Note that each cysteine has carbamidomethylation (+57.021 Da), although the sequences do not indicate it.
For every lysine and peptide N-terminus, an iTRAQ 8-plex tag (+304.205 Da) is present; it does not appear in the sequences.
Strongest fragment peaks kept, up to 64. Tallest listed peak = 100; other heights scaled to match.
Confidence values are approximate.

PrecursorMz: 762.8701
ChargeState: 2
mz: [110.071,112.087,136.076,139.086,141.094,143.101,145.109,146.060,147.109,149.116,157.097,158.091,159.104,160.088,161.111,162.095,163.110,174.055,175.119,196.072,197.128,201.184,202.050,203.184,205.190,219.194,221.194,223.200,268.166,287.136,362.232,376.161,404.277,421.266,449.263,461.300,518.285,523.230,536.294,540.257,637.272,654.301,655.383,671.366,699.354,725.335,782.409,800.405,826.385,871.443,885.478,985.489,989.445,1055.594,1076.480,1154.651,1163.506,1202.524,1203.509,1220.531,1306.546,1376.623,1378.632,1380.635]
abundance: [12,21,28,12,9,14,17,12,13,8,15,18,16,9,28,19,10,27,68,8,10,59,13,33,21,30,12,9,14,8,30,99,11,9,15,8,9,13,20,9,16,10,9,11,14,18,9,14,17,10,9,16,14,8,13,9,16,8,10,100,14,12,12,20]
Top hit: GSSYTANFW[+31.9898]R [high, 90%]
PTMs: dioxidation on W9; Theoretical neutral mass: 1523.7312 Da; Mass error: -3.6 ppm; Backbone bonds with an ion: 8 of 9; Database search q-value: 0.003; Source protein: Purine permease (PHATRDRAFT_52619, B7GBV6); Protein positions: 497-506; Protein's organism: Phaeodactylum tricornutum; Observed mass: 1523.726 Da
Peak labels: 112.087: Imm-R-NH3, 136.076: Imm-Y, 158.091: y1-NH3, 175.119: y1, 287.136: internal-TAN, 362.232: b1, 376.161: y2-NH3, 421.266: a2, 449.263: b2, 518.285: b3-H2O, 523.230: y3-NH3, 536.294: b3, 540.257: y3, 637.272: y4-NH3, 654.301: y4, 671.366: a4, 699.354: b4, 725.335: y5, 782.409: b5-H2O, 800.405: b5, 826.385: y6, 871.443: b6, 985.489: b7, 989.445: y7, 1076.480: y8, 1163.506: y9

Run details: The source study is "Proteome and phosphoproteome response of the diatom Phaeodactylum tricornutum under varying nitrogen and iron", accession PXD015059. The origin of the sample is Phaeodactylum tricornutum. Recorded for this sample: material: cells. The protein sample was treated with trypsin for digestion. Mass spectrometer used: LTQ Orbitrap Velos.